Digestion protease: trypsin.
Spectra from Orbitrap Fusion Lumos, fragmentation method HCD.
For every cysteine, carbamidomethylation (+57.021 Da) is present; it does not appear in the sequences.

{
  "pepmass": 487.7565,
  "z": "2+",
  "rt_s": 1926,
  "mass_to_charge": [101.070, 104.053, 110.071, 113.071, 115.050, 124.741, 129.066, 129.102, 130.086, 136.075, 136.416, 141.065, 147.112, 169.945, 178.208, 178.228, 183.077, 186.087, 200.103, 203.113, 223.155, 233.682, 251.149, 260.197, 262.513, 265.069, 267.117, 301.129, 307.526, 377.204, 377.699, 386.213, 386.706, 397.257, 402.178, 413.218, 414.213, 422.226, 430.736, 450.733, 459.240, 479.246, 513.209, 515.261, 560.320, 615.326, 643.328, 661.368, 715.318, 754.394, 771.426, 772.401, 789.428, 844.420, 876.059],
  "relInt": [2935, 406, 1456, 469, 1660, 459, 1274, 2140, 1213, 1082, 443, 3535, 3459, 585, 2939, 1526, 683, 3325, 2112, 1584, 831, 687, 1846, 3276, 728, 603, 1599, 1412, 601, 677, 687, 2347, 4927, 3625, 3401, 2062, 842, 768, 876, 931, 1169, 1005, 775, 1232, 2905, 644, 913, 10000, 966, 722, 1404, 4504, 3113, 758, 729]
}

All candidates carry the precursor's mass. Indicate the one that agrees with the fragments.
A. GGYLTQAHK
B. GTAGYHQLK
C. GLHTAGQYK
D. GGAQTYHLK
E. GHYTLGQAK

The answer is D. Count of matched b and y ions: 4 for A, 4 for B, 2 for C, 10 for D and 2 for E.

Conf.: almost certain, 99%
Explained peaks: 147.112 is y1 | 260.197 is y2 | 397.257 is y3 | 560.320 is y4 | 661.368 is y5 | 789.428 is y6 | 430.736 is y7^2+ | 115.050 is b2 | 186.087 is b3 | 715.318 is b7 | 129.102 is y1-H2O | 130.086 is y1-NH3 | 772.401 is y6-NH3 | 386.213 is y6-H2O^2+ | 386.706 is y6-NH3^2+ | 422.226 is y7-NH3^2+ | 450.733 is y8-NH3^2+ | 479.246 is prec-NH3^2+ | 129.066 is GA internal | 200.103 is AQ internal | 223.155 is HL-CO internal | 251.149 is HL internal | 301.129 is YH internal | 402.178 is TYH internal | 414.213 is YHL internal | 515.261 is TYHL internal | 101.070 is imm(Q) | 110.071 is imm(H) | 136.075 is imm(Y)